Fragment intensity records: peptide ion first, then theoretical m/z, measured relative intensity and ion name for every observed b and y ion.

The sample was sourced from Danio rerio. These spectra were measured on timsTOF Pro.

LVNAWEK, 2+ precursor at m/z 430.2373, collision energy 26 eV
mz=276.1554 int=36 = y2
mz=327.2027 int=38 = b3
mz=398.2398 int=24 = b4
mz=462.2347 int=44 = y3
mz=533.2719 int=56 = y4
mz=647.3148 int=100 = y5
mz=713.3617 int=27 = b6
mz=746.3832 int=52 = y6

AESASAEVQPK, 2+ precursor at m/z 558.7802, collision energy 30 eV
mz=244.1656 int=24 = y2
mz=288.1190 int=100 = b3
mz=359.1561 int=80 = b4
mz=372.2242 int=46 = y3
mz=446.1881 int=48 = b5
mz=471.2926 int=80 = y4
mz=517.2253 int=40 = b6
mz=600.3351 int=76 = y5
mz=646.2679 int=74 = b7
mz=671.3723 int=98 = y6
mz=758.4043 int=18 = y7
mz=829.4414 int=40 = y8
mz=873.3948 int=100 = b9
mz=916.4734 int=70 = y9

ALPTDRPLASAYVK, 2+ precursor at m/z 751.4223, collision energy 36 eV
mz=246.1812 int=4 = y2
mz=282.1812 int=1 = b3
mz=409.2445 int=1 = y3
mz=480.2816 int=2 = y4
mz=498.2558 int=1 = b5
mz=567.3137 int=2 = y5
mz=638.3508 int=1 = y6
mz=654.3569 int=4 = b6
mz=751.4097 int=3 = b7
mz=751.4349 int=100 = y7
mz=848.4876 int=2 = y8
mz=864.4938 int=3 = b8
mz=935.5309 int=1 = b9
mz=1004.5887 int=1 = y9
mz=1022.5629 int=2 = b10
mz=1093.6000 int=1 = b11
mz=1220.6633 int=1 = y11
mz=1256.6633 int=1 = b12
mz=1317.7162 int=1 = y12
mz=1355.7318 int=1 = b13

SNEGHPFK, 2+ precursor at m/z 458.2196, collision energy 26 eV
mz=294.1812 int=88 = y2
mz=331.1248 int=82 = b3
mz=388.1463 int=10 = b4
mz=391.2340 int=100 = y3
mz=525.2052 int=45 = b5
mz=528.2929 int=18 = y4
mz=585.3143 int=63 = y5
mz=714.3569 int=42 = y6
mz=769.3264 int=22 = b7
mz=828.3999 int=14 = y7

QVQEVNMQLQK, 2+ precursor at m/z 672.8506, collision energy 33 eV
mz=228.1343 int=40 = b2
mz=275.1714 int=44 = y2
mz=356.1928 int=43 = b3
mz=388.2554 int=50 = y3
mz=485.2354 int=64 = b4
mz=516.3140 int=58 = y4
mz=584.3038 int=8 = b5
mz=647.3545 int=47 = y5
mz=698.3468 int=33 = b6
mz=761.3975 int=100 = y6
mz=829.3873 int=29 = b7
mz=860.4658 int=40 = y7
mz=989.5084 int=19 = y8
mz=1117.5670 int=31 = y9